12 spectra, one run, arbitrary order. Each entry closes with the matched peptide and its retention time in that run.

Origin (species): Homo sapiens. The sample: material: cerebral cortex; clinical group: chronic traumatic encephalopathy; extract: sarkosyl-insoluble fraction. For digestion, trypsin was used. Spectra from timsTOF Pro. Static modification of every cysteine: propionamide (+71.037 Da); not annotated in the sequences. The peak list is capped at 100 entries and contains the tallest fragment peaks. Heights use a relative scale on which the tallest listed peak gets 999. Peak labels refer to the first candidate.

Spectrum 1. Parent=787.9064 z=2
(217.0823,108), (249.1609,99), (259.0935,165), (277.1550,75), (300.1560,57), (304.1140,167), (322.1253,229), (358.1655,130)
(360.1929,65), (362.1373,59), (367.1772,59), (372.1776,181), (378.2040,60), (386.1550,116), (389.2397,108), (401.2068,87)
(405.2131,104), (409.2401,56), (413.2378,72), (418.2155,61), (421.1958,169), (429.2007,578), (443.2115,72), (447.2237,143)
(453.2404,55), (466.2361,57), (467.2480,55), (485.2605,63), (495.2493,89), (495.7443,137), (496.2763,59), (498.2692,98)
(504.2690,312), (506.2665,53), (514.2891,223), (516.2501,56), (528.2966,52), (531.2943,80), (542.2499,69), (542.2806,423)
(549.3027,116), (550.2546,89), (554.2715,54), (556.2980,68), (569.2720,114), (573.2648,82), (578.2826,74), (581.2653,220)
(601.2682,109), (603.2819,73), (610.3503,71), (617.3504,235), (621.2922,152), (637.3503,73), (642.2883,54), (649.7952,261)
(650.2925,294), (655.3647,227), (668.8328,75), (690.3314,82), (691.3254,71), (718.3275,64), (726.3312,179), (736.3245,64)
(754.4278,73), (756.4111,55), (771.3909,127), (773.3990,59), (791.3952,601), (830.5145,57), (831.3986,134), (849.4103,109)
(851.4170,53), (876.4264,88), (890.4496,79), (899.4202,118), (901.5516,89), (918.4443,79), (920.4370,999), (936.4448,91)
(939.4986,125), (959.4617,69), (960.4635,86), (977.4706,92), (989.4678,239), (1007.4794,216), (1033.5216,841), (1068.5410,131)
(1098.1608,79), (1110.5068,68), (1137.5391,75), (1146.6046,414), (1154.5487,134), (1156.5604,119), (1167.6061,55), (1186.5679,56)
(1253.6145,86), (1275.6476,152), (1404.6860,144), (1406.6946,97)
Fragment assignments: 300.1560 -> b3 | 372.1776 -> internal EEL | 389.2397 -> y3 | 429.2007 -> b4 | 485.2605 -> internal EELL | 504.2690 -> y4 | 514.2891 -> a5 | 516.2501 -> internal CLDL | 542.2806 -> b5 | 617.3504 -> y5 | 637.3503 -> b6-H2O | 655.3647 -> b6 | 791.3952 -> y6 | 920.4370 -> y7 | 1033.5216 -> y8 | 1146.6046 -> y9 | 1186.5679 -> b10 | 1275.6476 -> y10 | 1404.6860 -> y11
Best candidate: AVEELLECLDLEK (99%)
Recorded at 84.3 min

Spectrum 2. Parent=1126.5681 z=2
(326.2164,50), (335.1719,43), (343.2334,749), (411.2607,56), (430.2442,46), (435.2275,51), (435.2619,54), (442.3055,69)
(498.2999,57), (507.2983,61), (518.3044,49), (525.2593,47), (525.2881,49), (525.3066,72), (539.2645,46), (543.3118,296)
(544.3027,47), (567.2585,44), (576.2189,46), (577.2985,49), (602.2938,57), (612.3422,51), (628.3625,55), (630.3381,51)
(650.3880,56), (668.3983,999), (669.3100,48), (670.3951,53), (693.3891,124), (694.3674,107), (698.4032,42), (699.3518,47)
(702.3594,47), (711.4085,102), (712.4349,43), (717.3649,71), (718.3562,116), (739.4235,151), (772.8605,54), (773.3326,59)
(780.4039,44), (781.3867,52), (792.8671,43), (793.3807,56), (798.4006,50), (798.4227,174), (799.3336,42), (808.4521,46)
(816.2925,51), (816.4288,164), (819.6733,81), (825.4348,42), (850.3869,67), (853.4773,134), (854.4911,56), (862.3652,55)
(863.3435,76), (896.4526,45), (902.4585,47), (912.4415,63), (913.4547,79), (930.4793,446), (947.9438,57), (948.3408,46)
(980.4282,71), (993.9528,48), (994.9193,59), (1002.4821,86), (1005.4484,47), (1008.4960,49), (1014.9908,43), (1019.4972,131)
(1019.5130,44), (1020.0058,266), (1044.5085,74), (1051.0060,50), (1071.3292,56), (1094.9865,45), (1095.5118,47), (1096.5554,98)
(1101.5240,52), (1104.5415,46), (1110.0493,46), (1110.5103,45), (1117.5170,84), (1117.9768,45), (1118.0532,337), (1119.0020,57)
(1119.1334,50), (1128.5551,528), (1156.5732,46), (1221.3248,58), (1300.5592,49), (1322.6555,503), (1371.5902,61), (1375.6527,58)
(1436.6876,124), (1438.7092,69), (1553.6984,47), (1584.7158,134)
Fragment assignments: 343.2334 -> y3 | 411.2607 -> b4-H2O | 442.3055 -> y4 | 525.3066 -> b5-H2O | 543.3118 -> b5 | 650.3880 -> y6-H2O | 668.3983 -> y6 | 699.3518 -> b6-H2O | 717.3649 -> b6 | 739.4235 -> y7 | 798.4227 -> b7-H2O | 816.4288 -> b7 | 853.4773 -> y8 | 912.4415 -> y16²⁺ | 913.4547 -> b8-NH3 | 930.4793 -> b8 | 1019.4972 -> y18²⁺ | 1020.0058 -> y18²⁺ isotope | 1096.5554 -> y10 | 1118.0532 -> precursor-NH3²⁺ | 1156.5732 -> b10 | 1322.6555 -> y12 | 1436.6876 -> y13 | 1584.7158 -> b14
Best candidate: TLTLNCVNPENENAPEVPVK (99%)
Recorded at 63.5 min

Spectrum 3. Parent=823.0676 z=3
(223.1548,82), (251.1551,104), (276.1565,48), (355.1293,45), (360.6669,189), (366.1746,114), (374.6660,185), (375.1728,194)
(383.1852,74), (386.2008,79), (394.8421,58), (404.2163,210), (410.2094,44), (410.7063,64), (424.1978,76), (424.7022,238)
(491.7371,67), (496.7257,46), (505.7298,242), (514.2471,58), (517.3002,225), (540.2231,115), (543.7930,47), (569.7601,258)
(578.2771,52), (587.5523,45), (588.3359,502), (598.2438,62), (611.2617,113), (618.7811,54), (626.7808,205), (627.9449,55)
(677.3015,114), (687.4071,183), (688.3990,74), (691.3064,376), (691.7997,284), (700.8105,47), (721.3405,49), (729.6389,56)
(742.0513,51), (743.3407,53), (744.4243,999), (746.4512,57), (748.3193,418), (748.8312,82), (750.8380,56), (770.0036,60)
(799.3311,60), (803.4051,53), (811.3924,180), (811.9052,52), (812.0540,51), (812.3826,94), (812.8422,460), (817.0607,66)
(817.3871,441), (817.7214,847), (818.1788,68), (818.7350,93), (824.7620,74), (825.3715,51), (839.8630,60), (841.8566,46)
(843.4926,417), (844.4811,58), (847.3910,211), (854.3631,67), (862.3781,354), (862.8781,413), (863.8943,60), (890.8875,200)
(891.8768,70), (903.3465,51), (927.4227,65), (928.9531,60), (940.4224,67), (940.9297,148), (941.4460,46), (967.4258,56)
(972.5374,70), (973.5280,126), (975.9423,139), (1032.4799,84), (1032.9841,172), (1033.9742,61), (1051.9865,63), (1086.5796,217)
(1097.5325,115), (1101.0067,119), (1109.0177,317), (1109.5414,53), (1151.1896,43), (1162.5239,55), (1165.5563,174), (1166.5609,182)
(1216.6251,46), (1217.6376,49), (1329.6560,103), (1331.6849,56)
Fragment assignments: 223.1548 -> a2 | 276.1565 -> y2 | 366.1746 -> b3 | 374.6660 -> b6²⁺ | 386.2008 -> y3-H2O | 404.2163 -> y3 | 424.1978 -> b7²⁺ | 496.7257 -> b8-H2O²⁺ | 505.7298 -> b8²⁺ | 517.3002 -> y4 | 540.2231 -> b4 | 543.7930 -> y10²⁺ | 569.7601 -> b9²⁺ | 588.3359 -> y5 | 611.2617 -> b5 | 626.7808 -> b10²⁺ | 687.4071 -> y6 | 691.3064 -> b11²⁺ | 744.4243 -> y7 | 748.3193 -> b6 | 812.8422 -> b13²⁺ | 817.0607 -> precursor-H2O³⁺ | 817.3871 -> precursor-NH3³⁺ | 817.7214 -> precursor-NH3³⁺ isotope | 843.4926 -> y8 | 847.3910 -> b7 | 862.3781 -> b14²⁺ | 862.8781 -> b14²⁺ isotope | 890.8875 -> b15²⁺ | 928.9531 -> y16²⁺ | 940.4224 -> b16²⁺ | 940.9297 -> b16²⁺ isotope | 967.4258 -> b17-NH3²⁺ | 972.5374 -> y9 | 975.9423 -> b17²⁺ | 1032.4799 -> b18²⁺ | 1032.9841 -> b18²⁺ isotope | 1086.5796 -> y10 | 1109.0177 -> y19²⁺ | 1165.5563 -> y20²⁺ | 1329.6560 -> y12
Best candidate: HIDCAHVYQNENEVGVAIQEK (99%)
Recorded at 42.8 min

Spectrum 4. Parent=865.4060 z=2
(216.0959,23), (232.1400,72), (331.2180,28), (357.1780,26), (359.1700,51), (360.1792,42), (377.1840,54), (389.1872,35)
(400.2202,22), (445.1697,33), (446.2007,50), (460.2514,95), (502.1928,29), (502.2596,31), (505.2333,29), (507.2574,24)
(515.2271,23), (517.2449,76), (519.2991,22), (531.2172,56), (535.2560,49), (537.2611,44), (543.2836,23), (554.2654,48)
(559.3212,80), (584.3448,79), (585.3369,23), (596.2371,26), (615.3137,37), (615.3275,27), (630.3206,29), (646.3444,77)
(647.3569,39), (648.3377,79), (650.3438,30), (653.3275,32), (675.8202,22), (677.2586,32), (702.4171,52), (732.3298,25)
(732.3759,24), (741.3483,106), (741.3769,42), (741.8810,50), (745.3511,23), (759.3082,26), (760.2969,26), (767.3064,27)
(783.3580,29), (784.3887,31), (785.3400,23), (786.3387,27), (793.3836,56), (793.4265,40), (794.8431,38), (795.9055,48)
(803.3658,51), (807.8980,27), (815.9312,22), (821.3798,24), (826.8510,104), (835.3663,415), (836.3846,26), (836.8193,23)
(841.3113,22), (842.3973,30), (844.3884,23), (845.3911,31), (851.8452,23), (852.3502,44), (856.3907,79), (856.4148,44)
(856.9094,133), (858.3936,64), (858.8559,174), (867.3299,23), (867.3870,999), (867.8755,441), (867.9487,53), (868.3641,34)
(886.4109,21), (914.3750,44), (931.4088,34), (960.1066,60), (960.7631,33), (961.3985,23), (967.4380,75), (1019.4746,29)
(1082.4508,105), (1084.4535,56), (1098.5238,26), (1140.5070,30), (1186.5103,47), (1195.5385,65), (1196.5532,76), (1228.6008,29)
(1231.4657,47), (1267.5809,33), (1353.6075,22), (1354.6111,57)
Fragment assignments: 232.1400 -> y2 | 359.1700 -> b3-H2O | 377.1840 -> b3 | 400.2202 -> internal QSAL | 446.2007 -> b4-H2O | 460.2514 -> y4 | 507.2574 -> a5 | 517.2449 -> b5-H2O | 535.2560 -> b5 | 559.3212 -> y5 | 630.3206 -> b6-H2O | 646.3444 -> y6 | 648.3377 -> b6 | 732.3298 -> y13-H2O²⁺ | 741.3483 -> y13²⁺ | 745.3511 -> b7-H2O | 783.3580 -> y14-NH3²⁺ | 793.3836 -> y7 | 856.3907 -> precursor-H2O²⁺ | 967.4380 -> y8 | 1082.4508 -> y9 | 1084.4535 -> b9 | 1195.5385 -> y10 | 1353.6075 -> y12
Best candidate: FTQSALDCM(+15.99)SVEVGR (99%)
Recorded at 46.2 min

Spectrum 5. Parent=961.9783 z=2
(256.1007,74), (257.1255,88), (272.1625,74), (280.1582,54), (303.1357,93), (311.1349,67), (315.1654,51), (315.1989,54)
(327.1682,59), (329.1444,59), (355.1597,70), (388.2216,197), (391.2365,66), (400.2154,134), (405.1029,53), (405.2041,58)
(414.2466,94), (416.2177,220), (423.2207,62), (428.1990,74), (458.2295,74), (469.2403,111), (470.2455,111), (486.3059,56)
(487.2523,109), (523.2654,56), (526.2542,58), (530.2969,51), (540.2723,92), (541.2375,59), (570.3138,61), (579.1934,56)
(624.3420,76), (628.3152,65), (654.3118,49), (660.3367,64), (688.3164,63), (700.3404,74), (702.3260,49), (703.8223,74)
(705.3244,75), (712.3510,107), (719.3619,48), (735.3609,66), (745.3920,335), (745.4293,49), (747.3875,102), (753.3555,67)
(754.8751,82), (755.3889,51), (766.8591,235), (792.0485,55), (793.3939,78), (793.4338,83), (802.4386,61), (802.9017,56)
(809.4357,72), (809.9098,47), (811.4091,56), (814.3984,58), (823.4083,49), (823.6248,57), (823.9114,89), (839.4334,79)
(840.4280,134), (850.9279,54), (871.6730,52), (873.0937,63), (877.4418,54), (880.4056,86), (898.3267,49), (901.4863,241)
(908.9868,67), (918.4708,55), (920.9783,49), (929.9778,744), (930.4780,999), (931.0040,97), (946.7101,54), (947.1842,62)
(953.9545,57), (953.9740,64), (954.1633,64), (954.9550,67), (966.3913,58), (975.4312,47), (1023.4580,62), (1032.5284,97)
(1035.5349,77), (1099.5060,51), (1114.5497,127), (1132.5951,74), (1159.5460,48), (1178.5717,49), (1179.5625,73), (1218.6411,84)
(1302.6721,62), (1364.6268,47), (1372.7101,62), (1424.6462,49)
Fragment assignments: 272.1625 -> internal TGI | 303.1357 -> b4 | 355.1597 -> internal PEQ | 388.2216 -> a5 | 391.2365 -> y3 | 416.2177 -> b5 | 469.2403 -> b6-H2O | 487.2523 -> b6 | 540.2723 -> b7-H2O | 705.3244 -> b8 | 745.3920 -> y6 | 766.8591 -> b15²⁺ | 814.3984 -> b16-H2O²⁺ | 823.4083 -> b16²⁺ | 823.9114 -> b16²⁺ isotope | 839.4334 -> y15²⁺ | 880.4056 -> b17-NH3²⁺ | 901.4863 -> y7 | 918.4708 -> y17²⁺ | 929.9778 -> precursor-CH4SO²⁺ | 930.4780 -> precursor-CH4SO²⁺ isotope | 1032.5284 -> y8 | 1178.5717 -> b12 | 1218.6411 -> y10 | 1372.7101 -> y12-CH4SO
Best candidate: SGTGIAAM(+15.99)SVMRPEQIMK (99%)
Recorded at 50.6 min

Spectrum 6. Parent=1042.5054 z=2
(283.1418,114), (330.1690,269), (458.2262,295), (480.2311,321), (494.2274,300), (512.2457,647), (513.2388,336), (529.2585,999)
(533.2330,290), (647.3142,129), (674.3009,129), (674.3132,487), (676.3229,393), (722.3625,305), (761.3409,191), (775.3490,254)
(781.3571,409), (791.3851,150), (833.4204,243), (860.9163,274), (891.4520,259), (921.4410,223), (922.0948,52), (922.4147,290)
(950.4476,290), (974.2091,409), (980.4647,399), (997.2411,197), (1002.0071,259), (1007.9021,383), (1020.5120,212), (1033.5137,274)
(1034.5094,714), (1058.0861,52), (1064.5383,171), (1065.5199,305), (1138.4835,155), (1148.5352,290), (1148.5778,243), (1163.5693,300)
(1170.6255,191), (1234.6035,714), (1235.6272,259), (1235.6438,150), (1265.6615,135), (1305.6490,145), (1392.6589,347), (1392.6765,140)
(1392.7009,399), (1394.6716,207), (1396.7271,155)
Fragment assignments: 330.1690 -> internal TVE | 458.2262 -> b4 | 480.2311 -> y3 | 529.2585 -> b5 | 674.3132 -> b6-H2O | 761.3409 -> b7-H2O | 921.4410 -> b9 | 1020.5120 -> b10 | 1033.5137 -> precursor-H2O²⁺ | 1064.5383 -> y8 | 1148.5778 -> b11 | 1163.5693 -> y9 | 1170.6255 -> y10-CH4SO | 1234.6035 -> y10 | 1305.6490 -> y11 | 1392.7009 -> y12
Best candidate: QTVEAYSAAVQSQLQWM(+15.99)K (99%)
Recorded at 66.9 min

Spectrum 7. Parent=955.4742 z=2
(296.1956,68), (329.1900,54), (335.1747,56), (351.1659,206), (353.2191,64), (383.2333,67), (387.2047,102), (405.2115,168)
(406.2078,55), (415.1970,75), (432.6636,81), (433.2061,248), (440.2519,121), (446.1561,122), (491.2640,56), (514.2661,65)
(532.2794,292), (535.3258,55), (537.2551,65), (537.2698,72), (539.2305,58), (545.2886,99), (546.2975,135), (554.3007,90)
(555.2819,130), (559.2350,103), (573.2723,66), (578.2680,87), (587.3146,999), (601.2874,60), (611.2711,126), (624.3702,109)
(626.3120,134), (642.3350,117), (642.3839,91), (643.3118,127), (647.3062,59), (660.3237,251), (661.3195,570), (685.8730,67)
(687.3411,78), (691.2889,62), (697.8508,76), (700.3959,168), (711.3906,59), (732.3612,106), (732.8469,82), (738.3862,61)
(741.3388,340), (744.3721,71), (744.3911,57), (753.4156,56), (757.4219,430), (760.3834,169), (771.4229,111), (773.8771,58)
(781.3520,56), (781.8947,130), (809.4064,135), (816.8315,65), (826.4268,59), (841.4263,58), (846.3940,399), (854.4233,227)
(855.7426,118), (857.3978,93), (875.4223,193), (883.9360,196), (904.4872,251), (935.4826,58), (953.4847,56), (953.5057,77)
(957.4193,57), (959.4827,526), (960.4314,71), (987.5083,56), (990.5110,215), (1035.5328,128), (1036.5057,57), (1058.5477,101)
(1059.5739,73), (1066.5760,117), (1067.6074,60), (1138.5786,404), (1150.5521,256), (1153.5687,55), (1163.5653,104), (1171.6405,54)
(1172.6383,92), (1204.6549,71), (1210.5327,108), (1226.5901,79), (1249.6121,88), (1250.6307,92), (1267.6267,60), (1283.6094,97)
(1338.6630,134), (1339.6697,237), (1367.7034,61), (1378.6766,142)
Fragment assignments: 587.3146 -> y5 | 700.3959 -> y6 | 757.4219 -> y7 | 904.4872 -> y8 | 1035.5328 -> y9 | 1150.5521 -> y10 | 1153.5687 -> b10 | 1249.6121 -> y11 | 1378.6766 -> y12
Best candidate: VGIYVEVDMFGLPVDTR (90%)
Looks chimeric with: SLVASLAEPDFVVTDFAK/2 at m/z 955.00, with 642.3839 -> b7 | 771.4229 -> b8 | 1138.5786 -> y10 | 1267.6267 -> y11 | 1338.6630 -> y12
Recorded at 95.3 min

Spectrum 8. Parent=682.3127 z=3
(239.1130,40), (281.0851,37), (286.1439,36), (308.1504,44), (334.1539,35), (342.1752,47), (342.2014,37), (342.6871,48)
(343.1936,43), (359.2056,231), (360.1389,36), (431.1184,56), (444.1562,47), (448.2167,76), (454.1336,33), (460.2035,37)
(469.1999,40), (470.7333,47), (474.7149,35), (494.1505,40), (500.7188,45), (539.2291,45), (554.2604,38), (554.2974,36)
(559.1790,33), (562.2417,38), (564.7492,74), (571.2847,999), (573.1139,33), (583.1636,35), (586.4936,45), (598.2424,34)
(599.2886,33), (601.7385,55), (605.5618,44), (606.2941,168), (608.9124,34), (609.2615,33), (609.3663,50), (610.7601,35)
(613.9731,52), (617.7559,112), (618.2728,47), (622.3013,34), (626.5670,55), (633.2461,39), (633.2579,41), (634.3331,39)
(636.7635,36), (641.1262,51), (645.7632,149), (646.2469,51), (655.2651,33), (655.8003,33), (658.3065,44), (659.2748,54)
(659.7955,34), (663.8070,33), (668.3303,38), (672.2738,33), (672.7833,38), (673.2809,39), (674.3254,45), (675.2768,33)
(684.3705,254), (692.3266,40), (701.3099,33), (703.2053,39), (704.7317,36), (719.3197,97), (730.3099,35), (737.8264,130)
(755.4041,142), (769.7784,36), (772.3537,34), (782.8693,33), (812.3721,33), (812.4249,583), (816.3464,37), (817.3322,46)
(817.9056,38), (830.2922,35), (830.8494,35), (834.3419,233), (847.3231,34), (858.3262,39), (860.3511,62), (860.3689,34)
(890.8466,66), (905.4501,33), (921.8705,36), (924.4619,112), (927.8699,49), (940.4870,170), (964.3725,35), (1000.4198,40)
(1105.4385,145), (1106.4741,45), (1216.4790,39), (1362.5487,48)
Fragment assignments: 286.1439 -> y5²⁺ | 342.1752 -> y3-NH3 | 342.6871 -> y6²⁺ | 359.2056 -> y3 | 444.1562 -> internal DGPC | 448.2167 -> b4 | 554.2604 -> y5-NH3 | 571.2847 -> y5 | 606.2941 -> y11²⁺ | 636.7635 -> b11-H2O²⁺ | 645.7632 -> b11²⁺ | 663.8070 -> y12²⁺ | 672.2738 -> b12-H2O²⁺ | 672.7833 -> b12-NH3²⁺ | 673.2809 -> b12-NH3²⁺ isotope | 684.3705 -> y6 | 701.3099 -> b6-H2O | 719.3197 -> b6 | 737.8264 -> b13²⁺ | 755.4041 -> y7 | 812.4249 -> y8 | 816.3464 -> b7-H2O | 817.3322 -> b7-NH3 | 834.3419 -> b7 | 940.4870 -> y9 | 1105.4385 -> b9 | 1216.4790 -> b10-NH3
Best candidate: KFDGPCDPCQGALPDPSR (99%)
Recorded at 44.7 min

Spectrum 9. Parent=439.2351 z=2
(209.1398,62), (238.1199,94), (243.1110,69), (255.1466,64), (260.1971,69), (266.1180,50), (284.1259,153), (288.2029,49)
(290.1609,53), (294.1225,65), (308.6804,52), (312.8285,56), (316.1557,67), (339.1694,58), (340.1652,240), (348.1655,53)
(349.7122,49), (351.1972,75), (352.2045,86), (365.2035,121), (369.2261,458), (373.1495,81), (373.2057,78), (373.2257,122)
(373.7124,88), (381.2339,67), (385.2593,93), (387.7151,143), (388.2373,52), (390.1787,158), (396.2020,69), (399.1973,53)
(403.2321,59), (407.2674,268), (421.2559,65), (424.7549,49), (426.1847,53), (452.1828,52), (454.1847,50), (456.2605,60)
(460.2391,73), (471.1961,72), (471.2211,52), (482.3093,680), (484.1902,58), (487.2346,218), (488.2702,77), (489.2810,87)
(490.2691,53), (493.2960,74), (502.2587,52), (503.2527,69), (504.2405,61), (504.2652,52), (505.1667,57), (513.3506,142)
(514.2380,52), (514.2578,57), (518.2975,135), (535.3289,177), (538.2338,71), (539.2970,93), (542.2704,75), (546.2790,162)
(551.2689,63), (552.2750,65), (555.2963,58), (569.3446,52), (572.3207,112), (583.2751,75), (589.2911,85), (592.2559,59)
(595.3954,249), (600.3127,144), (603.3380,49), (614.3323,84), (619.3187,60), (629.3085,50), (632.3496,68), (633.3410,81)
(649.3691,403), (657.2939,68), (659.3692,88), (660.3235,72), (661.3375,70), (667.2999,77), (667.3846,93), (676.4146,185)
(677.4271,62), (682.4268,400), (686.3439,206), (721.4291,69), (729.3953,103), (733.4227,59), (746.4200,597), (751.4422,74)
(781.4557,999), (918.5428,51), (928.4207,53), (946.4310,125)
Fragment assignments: 260.1971 -> y2 | 365.2035 -> y6-NH3²⁺ | 373.7124 -> y6²⁺ | 407.2674 -> y3 | 471.1961 -> b4 | 518.2975 -> y4-NH3 | 535.3289 -> y4 | 632.3496 -> y5-NH3 | 649.3691 -> y5 | 729.3953 -> y6-NH3 | 746.4200 -> y6
Best candidate: MPNQFLK (99%)
Recorded at 32.9 min

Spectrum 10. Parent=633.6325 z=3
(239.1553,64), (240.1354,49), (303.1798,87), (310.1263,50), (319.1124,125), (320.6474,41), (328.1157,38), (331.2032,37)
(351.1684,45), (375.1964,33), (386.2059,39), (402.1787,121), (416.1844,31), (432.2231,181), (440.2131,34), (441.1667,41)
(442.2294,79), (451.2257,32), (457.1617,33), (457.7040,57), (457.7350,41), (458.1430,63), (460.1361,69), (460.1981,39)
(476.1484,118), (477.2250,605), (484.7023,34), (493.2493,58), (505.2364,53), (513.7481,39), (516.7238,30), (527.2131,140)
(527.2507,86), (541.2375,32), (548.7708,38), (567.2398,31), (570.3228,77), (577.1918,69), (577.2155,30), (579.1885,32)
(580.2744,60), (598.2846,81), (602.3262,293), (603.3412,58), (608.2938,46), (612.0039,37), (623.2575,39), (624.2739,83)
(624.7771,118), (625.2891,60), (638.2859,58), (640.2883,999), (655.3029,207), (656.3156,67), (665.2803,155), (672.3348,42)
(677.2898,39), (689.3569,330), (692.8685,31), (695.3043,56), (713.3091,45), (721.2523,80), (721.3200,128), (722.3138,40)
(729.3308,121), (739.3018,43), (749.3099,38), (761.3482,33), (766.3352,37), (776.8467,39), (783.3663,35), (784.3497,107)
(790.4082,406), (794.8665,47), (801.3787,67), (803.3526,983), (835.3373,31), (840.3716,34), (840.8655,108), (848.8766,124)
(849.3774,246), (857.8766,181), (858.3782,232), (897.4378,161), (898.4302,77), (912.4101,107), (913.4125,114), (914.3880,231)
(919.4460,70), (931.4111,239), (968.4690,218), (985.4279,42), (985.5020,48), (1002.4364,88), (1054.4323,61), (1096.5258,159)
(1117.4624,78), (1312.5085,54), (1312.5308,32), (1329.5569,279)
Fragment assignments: 303.1798 -> y2 | 320.6474 -> y4²⁺ | 328.1157 -> internal PDD | 386.2059 -> internal EQK | 402.1787 -> y5²⁺ | 440.2131 -> b8-H2O²⁺ | 442.2294 -> b4 | 460.1981 -> y3-NH3 | 477.2250 -> y3 | 527.2131 -> internal PDDAQ | 548.7708 -> b10²⁺ | 570.3228 -> b5 | 623.2575 -> y4-NH3 | 640.2883 -> y4 | 665.2803 -> y10²⁺ | 729.3308 -> y11²⁺ | 784.3497 -> y12-H2O²⁺ | 803.3526 -> y5 | 848.8766 -> y13-H2O²⁺ | 849.3774 -> y13-H2O²⁺ isotope | 857.8766 -> y13²⁺ | 858.3782 -> y13²⁺ isotope | 897.4378 -> b8 | 914.3880 -> y6-NH3 | 931.4111 -> y6 | 968.4690 -> b9 | 985.4279 -> y7-NH3 | 1002.4364 -> y7 | 1096.5258 -> b10 | 1117.4624 -> y8 | 1312.5308 -> y10-NH3 | 1329.5569 -> y10
Best candidate: ALEQKPDDAQYYCQR (99%)
Recorded at 27.5 min

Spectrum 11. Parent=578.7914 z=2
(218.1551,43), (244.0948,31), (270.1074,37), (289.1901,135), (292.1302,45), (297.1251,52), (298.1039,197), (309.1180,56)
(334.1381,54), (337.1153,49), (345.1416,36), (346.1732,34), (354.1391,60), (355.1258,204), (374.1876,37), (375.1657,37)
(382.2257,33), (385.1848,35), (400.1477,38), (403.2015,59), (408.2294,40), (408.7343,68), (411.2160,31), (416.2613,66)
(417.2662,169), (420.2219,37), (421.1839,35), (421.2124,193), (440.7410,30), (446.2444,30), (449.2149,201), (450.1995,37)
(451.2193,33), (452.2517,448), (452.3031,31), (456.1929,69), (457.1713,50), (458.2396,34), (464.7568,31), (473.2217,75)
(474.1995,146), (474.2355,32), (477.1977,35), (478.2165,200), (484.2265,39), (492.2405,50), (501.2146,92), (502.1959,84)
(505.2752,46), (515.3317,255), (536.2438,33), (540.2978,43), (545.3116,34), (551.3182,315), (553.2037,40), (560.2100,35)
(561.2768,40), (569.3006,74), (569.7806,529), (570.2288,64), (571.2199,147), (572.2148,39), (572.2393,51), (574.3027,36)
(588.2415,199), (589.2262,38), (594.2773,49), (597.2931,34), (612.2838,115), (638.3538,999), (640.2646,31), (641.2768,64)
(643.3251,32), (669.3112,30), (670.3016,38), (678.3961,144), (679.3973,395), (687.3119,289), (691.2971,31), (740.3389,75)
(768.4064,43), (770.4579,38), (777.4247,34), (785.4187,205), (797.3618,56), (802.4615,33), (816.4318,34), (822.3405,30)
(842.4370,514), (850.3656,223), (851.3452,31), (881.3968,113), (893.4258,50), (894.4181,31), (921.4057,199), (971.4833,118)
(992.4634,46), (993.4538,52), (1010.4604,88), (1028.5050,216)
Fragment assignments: 244.0948 -> internal GEG | 289.1901 -> y3 | 292.1302 -> internal GFS | 297.1251 -> b3-H2O | 298.1039 -> b3-NH3 | 334.1381 -> internal EGF | 354.1391 -> b4-H2O | 355.1258 -> b4-NH3 | 452.2517 -> y4 | 501.2146 -> b5-H2O | 502.1959 -> b5-NH3 | 551.3182 -> y5 | 569.7806 -> precursor-H2O²⁺ | 588.2415 -> b6-H2O | 589.2262 -> b6-NH3 | 638.3538 -> y6 | 687.3119 -> b7-H2O | 785.4187 -> y7 | 842.4370 -> y8 | 850.3656 -> b8-H2O | 851.3452 -> b8-NH3 | 921.4057 -> b9-H2O | 971.4833 -> y9 | 1010.4604 -> b10 | 1028.5050 -> y10
Best candidate: QGEGFSVYAAK (99%)
Recorded at 35.0 min

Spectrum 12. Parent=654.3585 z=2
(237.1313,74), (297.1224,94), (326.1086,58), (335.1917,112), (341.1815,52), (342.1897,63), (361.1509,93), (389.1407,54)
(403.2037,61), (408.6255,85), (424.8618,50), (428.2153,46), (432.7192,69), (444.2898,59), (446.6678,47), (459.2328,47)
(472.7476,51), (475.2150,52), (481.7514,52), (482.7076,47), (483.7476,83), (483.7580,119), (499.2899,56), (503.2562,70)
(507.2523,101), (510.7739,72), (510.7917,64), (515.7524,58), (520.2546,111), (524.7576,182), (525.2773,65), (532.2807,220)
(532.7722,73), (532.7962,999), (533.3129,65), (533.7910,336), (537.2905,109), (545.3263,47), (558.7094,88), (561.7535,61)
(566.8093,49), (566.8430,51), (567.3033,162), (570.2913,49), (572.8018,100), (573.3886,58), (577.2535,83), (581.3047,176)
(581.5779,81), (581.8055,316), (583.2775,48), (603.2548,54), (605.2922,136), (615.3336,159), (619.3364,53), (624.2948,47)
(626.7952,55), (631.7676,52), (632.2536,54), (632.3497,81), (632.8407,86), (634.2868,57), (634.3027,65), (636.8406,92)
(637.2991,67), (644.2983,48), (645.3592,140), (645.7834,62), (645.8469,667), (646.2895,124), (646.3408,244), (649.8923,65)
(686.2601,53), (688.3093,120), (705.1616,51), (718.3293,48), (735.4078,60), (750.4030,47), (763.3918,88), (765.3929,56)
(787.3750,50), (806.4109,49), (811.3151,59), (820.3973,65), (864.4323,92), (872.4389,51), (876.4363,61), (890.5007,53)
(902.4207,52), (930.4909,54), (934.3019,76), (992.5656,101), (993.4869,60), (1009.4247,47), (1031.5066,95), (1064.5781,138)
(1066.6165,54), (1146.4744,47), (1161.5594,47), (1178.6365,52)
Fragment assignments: 432.7192 -> b7²⁺ | 444.2898 -> y4 | 515.7524 -> b9-H2O²⁺ | 520.2546 -> b4-NH3 | 524.7576 -> b9²⁺ | 532.7962 -> y9²⁺ | 537.2905 -> b4 | 545.3263 -> y5 | 572.8018 -> b10-NH3²⁺ | 581.3047 -> b10²⁺ | 581.8055 -> y10-NH3²⁺ | 645.3592 -> precursor-H2O²⁺ | 645.8469 -> precursor-NH3²⁺ | 763.3918 -> b6 | 864.4323 -> b7 | 1031.5066 -> b9-NH3 | 1064.5781 -> y9
Best candidate: KDHRPETPSIK (98%)
Recorded at 2.2 min